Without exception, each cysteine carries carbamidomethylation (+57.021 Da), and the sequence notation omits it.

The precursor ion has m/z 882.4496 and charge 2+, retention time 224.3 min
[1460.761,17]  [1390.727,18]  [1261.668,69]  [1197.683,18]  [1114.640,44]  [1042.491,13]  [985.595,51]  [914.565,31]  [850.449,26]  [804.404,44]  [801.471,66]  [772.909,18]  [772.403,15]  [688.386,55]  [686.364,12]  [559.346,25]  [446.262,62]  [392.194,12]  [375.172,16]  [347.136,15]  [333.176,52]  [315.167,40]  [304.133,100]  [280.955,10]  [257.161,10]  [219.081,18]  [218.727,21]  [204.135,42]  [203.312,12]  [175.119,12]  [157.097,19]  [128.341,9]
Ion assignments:
m/z 204.14: y2+ +GK
m/z 333.18: y3+ +E
m/z 446.26: y4+ +L
m/z 559.35: y5+ +L
m/z 688.39: y6+ +E
m/z 801.47: y7+ +L
m/z 914.57: y8+ +L
m/z 985.60: y9+ +A
m/z 1114.64: y10+ +E
m/z 1261.67: y11+ +M[Oxidation]
m/z 1460.76: y13+ +AQ
m/z 804.40: y14++ +M[Oxidation]
m/z 157.10: b2+ +GV
m/z 304.13: b3+ +M[Oxidation]
m/z 375.17: b4+ +A
m/z 315.17: y3-H2O+
m/z 686.36: y12-H2O++
m/z 772.40: y14-CH4SO++
m/z 850.45: parent-CH4SO++
m/z 219.08: internal M[Oxidation]A
m/z 347.14: internal M[Oxidation]AQ
m/z 772.91: y14-CH4SO++ isotope
Candidate sequences:
  GVM[Oxidation]AQM[Oxidation]EALLELLEGK | 0.99
Explained intensity: 86%; Bonds covered: 13 of 15; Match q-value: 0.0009; Measured neutral mass: 1762.885 Da

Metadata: Sample details: organism: Synechococcus; treatment: cyanophage infection. The protease here was trypsin. The measurements used Q Exactive as the mass spectrometer and HCD for fragmentation.